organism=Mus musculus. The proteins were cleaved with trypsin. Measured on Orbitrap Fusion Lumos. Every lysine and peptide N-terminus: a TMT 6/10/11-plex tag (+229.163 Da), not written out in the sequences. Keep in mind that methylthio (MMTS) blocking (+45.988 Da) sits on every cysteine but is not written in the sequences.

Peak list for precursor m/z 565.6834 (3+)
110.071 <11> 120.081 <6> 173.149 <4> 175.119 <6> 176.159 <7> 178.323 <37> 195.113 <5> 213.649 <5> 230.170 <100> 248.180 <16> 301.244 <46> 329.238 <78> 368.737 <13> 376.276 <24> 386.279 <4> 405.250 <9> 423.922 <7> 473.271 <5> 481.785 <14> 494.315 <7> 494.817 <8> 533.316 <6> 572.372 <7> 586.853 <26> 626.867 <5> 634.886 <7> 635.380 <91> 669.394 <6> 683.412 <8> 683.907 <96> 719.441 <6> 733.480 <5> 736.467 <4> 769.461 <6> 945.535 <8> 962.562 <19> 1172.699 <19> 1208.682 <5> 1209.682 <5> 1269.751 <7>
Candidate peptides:
- VPPPLPQ(deam)FGRK, near certain
Calculated mass: 1694.0285 Da
Matched intensity: 80%
Protein match: Creatine kinase S-type, mitochondrial (Ckmt2, Q6P8J7)
Organism: Mus musculus
Peak assignments:
  230.170 intact tag
  683.907 y10++
  635.380 y9++
  329.238 b1+
  301.244 a1+
  586.853 y8++
  376.276 y1+
  1172.699 y8+
  962.562 y6+
  481.785 y6++
  368.737 y4++
  405.250 internal-PPPL
  945.535 y6-NH3+
  423.922 y9+++
  572.372 y3-NH3+
  1269.751 y9+
  719.441 y4-NH3+
  120.081 imm(F)
  626.867 y9-NH3++
  473.271 y6-NH3++
  195.113 internal-PP
  733.480 b5+
  736.467 y4+